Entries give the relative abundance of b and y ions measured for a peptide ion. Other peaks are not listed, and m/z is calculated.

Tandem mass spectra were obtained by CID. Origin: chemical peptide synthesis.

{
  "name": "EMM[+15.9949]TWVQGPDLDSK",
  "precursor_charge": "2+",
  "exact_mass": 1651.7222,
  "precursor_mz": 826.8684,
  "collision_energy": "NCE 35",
  "x": [234.145,261.090,349.172,366.182,408.126,430.211,462.256,509.173,572.785,577.283,623.309,674.336,695.253,731.357,794.321,859.416,922.380,958.484,979.401,1076.454,1144.563,1191.481,1245.611,1304.565,1392.646,1419.592,1506.624],
  "rel_int": [24,6,58,3,20,5,56,29,12,49,33,196,122,999,221,402,173,549,54,15,183,23,89,36,22,77,31],
  "annotation": ["y(2)","b(2)","y(3)","y(7)^2","b(3)","y(8)^2","y(4)","b(4)","y(10)^2","y(5)","y(11)^2","y(6)","b(5)","y(7)","b(6)","y(8)","b(7)","y(9)","b(8)","b(9)","y(10)","b(10)","y(11)","b(11)","y(12)","b(12)","b(13)"]
}

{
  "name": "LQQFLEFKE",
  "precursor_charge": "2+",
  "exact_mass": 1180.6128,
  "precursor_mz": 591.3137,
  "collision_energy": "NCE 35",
  "x": [242.150,276.155,333.179,370.208,423.224,470.742,517.277,534.772,552.266,630.361,665.350,759.404,812.419,906.472,940.477,1034.567,1068.536],
  "rel_int": [295,262,2,120,333,28,143,139,260,266,213,277,374,368,999,122,24],
  "annotation": ["b(2)","y(2)","y(5)^2","b(3)","y(3)","y(7)^2","b(4)","y(8)^2","y(4)","b(5)","y(5)","b(6)","y(6)","b(7)","y(7)","b(8)","y(8)"]
}

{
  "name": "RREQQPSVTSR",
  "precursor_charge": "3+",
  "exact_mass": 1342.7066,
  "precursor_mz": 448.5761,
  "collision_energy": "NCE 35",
  "x": [157.108,175.119,221.630,262.151,285.659,313.210,323.680,349.688,363.199,398.215,441.731,442.252,462.267,491.265,516.259,541.789,549.299,570.311,585.305,594.310,646.352,698.369,774.410,795.422,902.469],
  "rel_int": [77,279,272,105,242,65,245,370,367,106,262,262,260,187,8,326,362,131,377,450,999,15,104,13,114],
  "annotation": ["b(2)^2","y(1)","b(3)^2","y(2)","b(4)^2","b(2)","y(6)^2","b(5)^2","y(3)","b(6)^2","b(7)^2","b(3)","y(4)","b(8)^2","y(9)^2","b(9)^2","y(5)","b(4)","b(10)^2","y(10)^2","y(6)","b(5)","y(7)","b(6)","y(8)"]
}